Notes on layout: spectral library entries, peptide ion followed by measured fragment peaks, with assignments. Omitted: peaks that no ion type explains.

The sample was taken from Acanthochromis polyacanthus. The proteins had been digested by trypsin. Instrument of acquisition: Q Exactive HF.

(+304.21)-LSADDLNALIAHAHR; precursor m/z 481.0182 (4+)
110.071|79.7 = imm. H, 158.093|25.6 = y_1-NH3, 175.119|77.0 = y_1, 274.104|13.5 = int. SAD, 299.171|33.5 = int. LNA, 302.098|15.4 = int. ADD, 305.209|56.2 = whole tag, 312.178|17.9 = y_2, 383.214|32.4 = y_3, 390.297|20.5 = a_1,
418.294|100.0 = b_1, 505.327|28.6 = b_2, 520.273|45.4 = y_4, 591.310|89.7 = y_5, 704.395|61.7 = y_6, 806.418|22.8 = b_5, 817.478|36.1 = y_7, 888.518|17.3 = y_8, 1002.553|15.2 = y_9
Probability: 99%

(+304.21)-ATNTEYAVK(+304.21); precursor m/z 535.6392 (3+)
102.055|39.0 = imm. E, 136.076|100.0 = imm. Y, 305.211|22.4 = whole tag, 376.248|22.9 = b_1, 451.316|63.4 = y_1, 477.300|7.8 = b_2, 550.385|26.3 = y_2, 591.339|13.4 = b_3, 621.422|13.1 = y_3, 674.373|8.2 = b_4-H2O,
692.387|8.8 = b_4, 784.486|8.8 = y_4, 821.429|33.8 = b_5
Probability: 99%